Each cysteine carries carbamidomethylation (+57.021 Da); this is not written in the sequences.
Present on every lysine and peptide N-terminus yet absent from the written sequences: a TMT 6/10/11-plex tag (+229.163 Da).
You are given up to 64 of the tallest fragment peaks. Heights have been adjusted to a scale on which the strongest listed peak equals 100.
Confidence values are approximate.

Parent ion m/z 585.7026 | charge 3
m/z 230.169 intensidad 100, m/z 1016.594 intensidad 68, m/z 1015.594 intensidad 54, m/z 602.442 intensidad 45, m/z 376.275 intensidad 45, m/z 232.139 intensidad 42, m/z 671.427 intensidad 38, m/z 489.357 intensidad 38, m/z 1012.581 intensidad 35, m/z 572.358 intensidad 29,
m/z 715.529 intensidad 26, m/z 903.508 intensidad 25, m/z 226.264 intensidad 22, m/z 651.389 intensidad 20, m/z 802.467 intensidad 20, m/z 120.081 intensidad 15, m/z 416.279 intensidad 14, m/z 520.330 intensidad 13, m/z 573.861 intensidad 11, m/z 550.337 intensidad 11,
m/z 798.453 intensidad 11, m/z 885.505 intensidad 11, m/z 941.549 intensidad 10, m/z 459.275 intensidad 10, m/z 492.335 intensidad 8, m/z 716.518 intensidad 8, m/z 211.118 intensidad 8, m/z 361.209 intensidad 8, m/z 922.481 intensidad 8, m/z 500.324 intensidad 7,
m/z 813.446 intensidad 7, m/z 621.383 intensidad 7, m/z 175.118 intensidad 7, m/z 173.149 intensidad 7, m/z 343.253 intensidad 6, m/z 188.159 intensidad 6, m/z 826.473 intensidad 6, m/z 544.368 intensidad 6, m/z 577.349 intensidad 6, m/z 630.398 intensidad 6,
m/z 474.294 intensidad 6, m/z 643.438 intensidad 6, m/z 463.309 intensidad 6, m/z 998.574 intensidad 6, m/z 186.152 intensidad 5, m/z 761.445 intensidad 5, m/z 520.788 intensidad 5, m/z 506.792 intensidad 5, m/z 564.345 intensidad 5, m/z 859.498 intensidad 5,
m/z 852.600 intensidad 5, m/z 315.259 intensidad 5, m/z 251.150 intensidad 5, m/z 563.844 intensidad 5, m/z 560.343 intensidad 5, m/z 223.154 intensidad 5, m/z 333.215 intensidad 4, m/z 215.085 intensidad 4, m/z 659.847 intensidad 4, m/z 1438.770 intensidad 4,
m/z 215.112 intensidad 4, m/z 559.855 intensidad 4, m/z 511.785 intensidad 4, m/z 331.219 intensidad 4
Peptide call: TAGLVMTHLILK [99%]
Chemical formula: C75[13C]8H145N17[15N]2O19S
Explained intensity: 43%
Bonds covered: 10 of 11
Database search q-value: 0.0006
Source protein: Condensin complex subunit 1 (NCAPD2, Q15021)
Position in protein: 1111-1122
Species: Homo sapiens
Observed mass: 1754.086 Da
Identified fragments: 376.275 (y1), 489.357 (y2), 602.442 (y3), 715.529 (y4), 331.219 (b1), 459.275 (b3), 572.358 (b4), 671.427 (b5), 802.467 (b6), 903.508 (b7), 520.788 (b8^2), 885.505 (b7-H2O), 511.785 (b8-H2O^2), 230.169 (cleaved tag)

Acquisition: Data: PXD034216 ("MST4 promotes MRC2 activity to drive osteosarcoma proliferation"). Species: Homo sapiens. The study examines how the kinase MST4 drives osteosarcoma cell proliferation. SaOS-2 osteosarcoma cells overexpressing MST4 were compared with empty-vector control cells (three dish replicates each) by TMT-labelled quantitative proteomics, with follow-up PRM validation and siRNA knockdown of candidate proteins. Conditions of this sample: strain: SaOS-2; material: osteosarcoma cells; tmt mix: MST4 overexpression and empty vector control, three replicates each. The proteins were cleaved with trypsin. Data were collected with HCD fragmentation on Orbitrap Fusion.